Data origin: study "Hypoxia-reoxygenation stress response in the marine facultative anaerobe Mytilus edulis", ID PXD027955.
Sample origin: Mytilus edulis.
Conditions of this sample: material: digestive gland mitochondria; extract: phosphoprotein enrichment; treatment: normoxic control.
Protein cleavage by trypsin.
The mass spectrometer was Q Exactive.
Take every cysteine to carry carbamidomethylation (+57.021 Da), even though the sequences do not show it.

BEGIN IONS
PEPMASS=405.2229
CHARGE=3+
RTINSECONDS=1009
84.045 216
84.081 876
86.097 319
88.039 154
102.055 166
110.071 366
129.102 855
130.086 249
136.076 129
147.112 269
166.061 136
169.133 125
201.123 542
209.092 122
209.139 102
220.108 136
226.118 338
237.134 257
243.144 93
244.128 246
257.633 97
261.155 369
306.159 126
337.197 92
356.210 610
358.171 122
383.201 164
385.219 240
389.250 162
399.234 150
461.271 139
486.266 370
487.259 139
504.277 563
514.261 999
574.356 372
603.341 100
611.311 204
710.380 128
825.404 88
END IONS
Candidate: DLREPVDKNK
Match confidence: confident
Could also be: none close
Molecular formula: C51H88N16O18
Bond coverage: 7 of 9
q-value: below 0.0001
From protein: MMEL1 (MEDL_17309, A0A8S3R7I6)
Residues: 548-557
Taxon: Mytilus edulis
Precursor neutral mass: 1212.647 Da
Order not fixed by the main ion series: D1-R3
What each peak is: 84.045 (E-H2O immonium) | 84.081 (K-NH3 immonium) | 86.097 (L/I immonium) | 88.039 (a1+) | 102.055 (E immonium) | 129.102 (y1-H2O+) | 130.086 (y1-NH3+) | 147.112 (y1+) | 201.123 (a2+) | 243.144 (y2-H2O+) | 244.128 (y2-NH3+) | 257.633 (b4++) | 261.155 (y2+) | 306.159 (b5++) | 358.171 (int. DKN) | 383.201 (int. REP) | 385.219 (b3+) | 389.250 (y3+) | 399.234 (int. LRE) | 486.266 (y4-H2O+) | 504.277 (y4+) | 514.261 (b4+) | 603.341 (y5+) | 611.311 (b5+) | 710.380 (b6+) | 825.404 (b7+)